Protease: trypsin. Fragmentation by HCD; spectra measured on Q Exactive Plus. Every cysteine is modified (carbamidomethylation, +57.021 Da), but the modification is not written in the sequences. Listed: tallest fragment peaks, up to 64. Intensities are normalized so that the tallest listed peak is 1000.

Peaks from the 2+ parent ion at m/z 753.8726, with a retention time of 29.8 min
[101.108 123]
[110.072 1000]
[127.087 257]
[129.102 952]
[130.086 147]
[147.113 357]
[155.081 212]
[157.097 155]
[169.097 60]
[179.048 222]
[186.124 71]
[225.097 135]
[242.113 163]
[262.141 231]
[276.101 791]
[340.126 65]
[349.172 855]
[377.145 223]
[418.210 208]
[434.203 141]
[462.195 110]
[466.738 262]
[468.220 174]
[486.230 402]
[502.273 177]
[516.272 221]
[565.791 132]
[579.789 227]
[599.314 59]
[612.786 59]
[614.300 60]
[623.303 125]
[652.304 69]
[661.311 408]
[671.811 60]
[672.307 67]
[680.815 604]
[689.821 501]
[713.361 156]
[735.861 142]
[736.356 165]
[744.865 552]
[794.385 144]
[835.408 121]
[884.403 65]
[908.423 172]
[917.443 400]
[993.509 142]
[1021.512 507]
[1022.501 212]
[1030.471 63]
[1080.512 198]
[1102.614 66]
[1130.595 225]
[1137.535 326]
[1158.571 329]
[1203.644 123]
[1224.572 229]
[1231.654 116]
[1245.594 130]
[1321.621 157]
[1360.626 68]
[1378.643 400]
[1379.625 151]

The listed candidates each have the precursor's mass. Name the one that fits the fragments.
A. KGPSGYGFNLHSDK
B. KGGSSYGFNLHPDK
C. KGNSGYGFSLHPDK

(A)
The b and y ion matches total 25 for A, 11 for B and 11 for C.

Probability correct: 99%
Assignments: a(1) (101.108), immonium H (110.072), internal GP-28 (127.087), y(1)-18 (129.102), y(1)-17 (130.086), y(1) (147.113), internal GP (155.081), b(2)-17 (169.097), b(2) (186.124), internal HS (225.097), internal GPS (242.113), y(2) (262.141), internal HSD (340.126), y(3) (349.172), internal PSGYG (462.195), y(4)-18 (468.220), y(4) (486.230), b(11)^2 (579.789), y(5) (599.314), y(11)^2 (612.786), b(12)-18^2 (614.300), b(12)^2 (623.303), y(12)-18^2 (652.304), y(12)^2 (661.311), b(13)-18^2 (671.811), b(13)-17^2 (672.307), b(13)^2 (680.815), y(13)^2 (689.821), y(6) (713.361), precursor-18^2 (744.865), b(8) (794.385), b(9) (908.423), y(8) (917.443), a(10) (993.509), b(10) (1021.512), y(9) (1080.512), y(10) (1137.535), b(11) (1158.571), y(11) (1224.572), b(12) (1245.594), y(12) (1321.621), b(13) (1360.626), y(13) (1378.643)